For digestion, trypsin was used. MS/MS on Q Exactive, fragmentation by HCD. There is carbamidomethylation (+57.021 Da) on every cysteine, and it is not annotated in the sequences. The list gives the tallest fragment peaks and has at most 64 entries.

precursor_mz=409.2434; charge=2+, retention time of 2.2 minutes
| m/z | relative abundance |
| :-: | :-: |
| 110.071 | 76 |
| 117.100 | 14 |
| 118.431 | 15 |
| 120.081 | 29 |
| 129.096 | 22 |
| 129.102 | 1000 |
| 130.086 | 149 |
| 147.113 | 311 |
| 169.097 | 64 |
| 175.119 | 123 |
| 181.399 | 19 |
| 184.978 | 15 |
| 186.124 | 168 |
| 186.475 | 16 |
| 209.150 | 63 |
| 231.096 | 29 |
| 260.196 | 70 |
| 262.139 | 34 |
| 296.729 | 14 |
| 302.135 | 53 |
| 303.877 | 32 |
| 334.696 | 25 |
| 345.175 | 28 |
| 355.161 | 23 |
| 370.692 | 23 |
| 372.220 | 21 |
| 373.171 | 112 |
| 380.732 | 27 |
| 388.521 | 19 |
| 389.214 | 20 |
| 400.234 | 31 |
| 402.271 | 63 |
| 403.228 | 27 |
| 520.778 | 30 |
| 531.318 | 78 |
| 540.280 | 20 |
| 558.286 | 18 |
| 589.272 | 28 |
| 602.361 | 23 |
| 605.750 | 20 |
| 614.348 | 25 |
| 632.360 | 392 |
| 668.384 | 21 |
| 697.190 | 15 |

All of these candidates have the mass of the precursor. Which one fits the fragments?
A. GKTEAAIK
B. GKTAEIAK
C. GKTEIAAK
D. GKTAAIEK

Answer: A
Totals of matched b and y ions: 8 for A, 5 for B, 6 for C and 5 for D.

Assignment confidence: 99%
Peak annotations:
| m/z | ion |
|---|---|
| 129.10 | y1-H2O |
| 130.09 | y1-NH3 |
| 147.11 | y1 |
| 169.10 | b2-NH3 |
| 186.12 | b2 |
| 231.10 | internal TE |
| 260.20 | y2 |
| 302.14 | internal TEA |
| 372.22 | y7-NH3^2 |
| 373.17 | internal TEAA |
| 380.73 | y7^2 |
| 400.23 | precursor-H2O^2 |
| 402.27 | y4 |
| 531.32 | y5 |
| 540.28 | b6-H2O |
| 558.29 | b6 |
| 614.35 | y6-H2O |
| 632.36 | y6 |